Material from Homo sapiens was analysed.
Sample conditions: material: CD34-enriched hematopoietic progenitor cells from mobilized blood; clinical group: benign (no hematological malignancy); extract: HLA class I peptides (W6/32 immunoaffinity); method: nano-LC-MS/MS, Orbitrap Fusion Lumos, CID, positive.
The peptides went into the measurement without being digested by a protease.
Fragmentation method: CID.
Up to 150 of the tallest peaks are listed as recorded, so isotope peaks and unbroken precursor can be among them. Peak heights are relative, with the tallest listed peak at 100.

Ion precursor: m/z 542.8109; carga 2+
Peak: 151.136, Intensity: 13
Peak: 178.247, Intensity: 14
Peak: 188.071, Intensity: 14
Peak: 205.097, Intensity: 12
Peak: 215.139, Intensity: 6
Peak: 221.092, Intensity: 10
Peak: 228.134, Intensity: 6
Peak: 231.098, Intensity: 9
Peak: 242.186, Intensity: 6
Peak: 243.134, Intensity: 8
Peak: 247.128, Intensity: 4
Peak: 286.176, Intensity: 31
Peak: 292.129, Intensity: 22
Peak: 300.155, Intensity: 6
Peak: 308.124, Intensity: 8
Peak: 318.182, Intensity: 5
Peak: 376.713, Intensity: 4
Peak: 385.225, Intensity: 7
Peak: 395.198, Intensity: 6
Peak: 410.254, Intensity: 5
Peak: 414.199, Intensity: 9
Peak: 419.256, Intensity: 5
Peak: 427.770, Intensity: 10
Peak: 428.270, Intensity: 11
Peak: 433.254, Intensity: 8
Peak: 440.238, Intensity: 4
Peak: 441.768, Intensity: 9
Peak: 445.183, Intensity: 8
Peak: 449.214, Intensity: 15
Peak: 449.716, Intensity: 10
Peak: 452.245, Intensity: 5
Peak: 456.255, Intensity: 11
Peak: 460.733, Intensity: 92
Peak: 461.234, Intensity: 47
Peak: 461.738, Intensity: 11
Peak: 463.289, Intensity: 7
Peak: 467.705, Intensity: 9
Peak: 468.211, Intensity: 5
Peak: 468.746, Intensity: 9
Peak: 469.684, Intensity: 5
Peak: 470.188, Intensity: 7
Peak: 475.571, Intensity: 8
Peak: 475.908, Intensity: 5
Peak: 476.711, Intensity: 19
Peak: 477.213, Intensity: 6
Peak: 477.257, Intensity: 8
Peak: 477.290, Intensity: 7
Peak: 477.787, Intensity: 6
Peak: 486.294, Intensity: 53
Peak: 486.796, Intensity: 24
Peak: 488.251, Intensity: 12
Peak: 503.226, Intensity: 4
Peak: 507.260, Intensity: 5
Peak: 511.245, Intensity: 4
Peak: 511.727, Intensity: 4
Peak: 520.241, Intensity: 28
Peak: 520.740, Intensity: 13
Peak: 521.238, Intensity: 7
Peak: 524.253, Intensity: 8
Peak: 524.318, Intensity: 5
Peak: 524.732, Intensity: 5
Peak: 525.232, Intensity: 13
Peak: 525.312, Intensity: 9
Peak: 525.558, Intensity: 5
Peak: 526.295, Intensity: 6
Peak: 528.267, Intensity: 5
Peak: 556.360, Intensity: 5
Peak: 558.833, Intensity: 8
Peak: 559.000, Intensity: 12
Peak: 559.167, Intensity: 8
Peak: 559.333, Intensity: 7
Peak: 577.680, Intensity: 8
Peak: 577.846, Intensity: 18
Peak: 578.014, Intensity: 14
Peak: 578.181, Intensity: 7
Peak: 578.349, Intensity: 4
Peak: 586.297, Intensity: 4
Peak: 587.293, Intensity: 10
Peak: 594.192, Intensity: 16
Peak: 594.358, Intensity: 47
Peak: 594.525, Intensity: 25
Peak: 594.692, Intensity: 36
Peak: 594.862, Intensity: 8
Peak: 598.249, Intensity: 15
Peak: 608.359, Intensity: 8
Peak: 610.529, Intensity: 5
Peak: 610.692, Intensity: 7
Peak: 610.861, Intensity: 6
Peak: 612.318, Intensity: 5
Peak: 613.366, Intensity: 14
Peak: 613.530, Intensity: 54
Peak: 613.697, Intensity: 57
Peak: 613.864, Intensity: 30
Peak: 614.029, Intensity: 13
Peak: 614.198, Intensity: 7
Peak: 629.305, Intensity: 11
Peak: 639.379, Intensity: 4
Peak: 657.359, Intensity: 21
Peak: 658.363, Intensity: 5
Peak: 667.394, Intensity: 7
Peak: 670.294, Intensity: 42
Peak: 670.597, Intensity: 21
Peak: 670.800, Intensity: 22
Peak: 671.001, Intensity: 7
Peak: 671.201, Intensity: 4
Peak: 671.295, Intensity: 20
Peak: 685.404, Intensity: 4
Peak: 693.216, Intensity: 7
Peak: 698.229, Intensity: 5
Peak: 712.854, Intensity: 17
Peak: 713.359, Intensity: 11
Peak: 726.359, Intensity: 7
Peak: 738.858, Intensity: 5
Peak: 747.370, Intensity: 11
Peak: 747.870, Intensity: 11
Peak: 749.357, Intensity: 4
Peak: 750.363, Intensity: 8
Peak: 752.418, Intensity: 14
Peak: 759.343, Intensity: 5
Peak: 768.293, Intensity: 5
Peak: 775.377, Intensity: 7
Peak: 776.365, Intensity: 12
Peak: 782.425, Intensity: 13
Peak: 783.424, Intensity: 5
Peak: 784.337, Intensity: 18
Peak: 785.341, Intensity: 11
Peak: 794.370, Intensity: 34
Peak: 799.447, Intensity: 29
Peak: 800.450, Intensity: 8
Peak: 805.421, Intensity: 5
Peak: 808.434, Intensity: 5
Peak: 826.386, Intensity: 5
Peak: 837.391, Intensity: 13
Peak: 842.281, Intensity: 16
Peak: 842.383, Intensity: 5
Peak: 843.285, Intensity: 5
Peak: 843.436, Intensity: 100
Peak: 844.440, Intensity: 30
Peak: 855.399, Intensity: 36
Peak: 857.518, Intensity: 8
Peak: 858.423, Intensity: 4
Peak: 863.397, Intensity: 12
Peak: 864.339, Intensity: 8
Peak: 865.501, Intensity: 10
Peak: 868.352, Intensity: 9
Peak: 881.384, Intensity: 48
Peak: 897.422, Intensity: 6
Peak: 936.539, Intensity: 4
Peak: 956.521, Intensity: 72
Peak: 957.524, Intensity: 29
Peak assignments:
b2 242.186
y3 286.176
b3-H2O 410.254
b3 428.270
b7-NH3²⁺ 440.238
b8-NH3²⁺ 468.746
b4 556.360
y6 657.359
y6 iso1 658.363
b5-H2O 667.394
b5 685.404
b6-NH3 782.425
b6-NH3 iso1 783.424
b6 799.447
b6 iso1 800.450
y7 843.436
y7 iso1 844.440
y8 956.521
y8 iso1 957.524
Possible sequences: {"KLWKENPGL": "99%"}
PTMs: none | Molecular formula: C51H81N13O13 | Calculated mass: 1083.6077 Da | Error: -0.4 ppm | Bond coverage: 6 of 8 | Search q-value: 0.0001 | Protein: Stalled ribosome sensor GCN1 (GCN1, Q92616) | Organism: Homo sapiens | Precursor neutral mass: 1083.607 Da